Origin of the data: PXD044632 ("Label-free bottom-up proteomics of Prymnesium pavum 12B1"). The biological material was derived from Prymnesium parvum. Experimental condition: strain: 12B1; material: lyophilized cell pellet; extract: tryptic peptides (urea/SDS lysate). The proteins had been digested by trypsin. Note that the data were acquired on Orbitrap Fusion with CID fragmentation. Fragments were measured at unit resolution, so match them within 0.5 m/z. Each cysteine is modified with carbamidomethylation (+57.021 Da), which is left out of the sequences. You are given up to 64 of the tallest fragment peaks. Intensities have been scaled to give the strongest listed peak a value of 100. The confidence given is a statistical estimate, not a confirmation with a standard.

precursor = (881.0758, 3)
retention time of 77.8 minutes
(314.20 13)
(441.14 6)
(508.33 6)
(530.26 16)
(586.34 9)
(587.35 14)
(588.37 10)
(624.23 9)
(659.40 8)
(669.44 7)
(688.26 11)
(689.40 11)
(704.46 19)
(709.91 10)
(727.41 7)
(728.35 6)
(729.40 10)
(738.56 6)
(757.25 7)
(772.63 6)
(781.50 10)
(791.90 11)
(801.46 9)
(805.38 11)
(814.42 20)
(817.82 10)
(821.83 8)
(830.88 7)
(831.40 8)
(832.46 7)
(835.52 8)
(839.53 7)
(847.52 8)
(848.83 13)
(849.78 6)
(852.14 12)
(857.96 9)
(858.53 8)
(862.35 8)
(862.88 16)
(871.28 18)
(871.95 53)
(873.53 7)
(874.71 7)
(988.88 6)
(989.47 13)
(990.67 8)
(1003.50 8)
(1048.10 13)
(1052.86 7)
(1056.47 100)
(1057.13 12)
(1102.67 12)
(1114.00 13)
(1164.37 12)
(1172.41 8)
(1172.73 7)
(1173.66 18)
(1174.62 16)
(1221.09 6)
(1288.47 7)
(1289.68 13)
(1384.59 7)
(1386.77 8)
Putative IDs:
#1 SLLTDPNCASPANPEAAHLYQTDR | 90%
Chemical formula: C111H173N33O40S
Mass error: -6.9 ppm
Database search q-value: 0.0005
Observed mass: 2640.206 Da
Identified fragments: 1003.50 (y8) | 791.90 (y14++) | 835.52 (y15++ +S) | 871.28 (y16++ +A) | 1056.47 (y19++ +PNC) | 1114.00 (y20++ +D) | 1164.37 (y21++ +T) | 1221.09 (y22++ +L) | 814.42 (y22+++) | 852.14 (y23+++ +L) | 314.20 (b3 +SLL) | 530.26 (b5 +TD)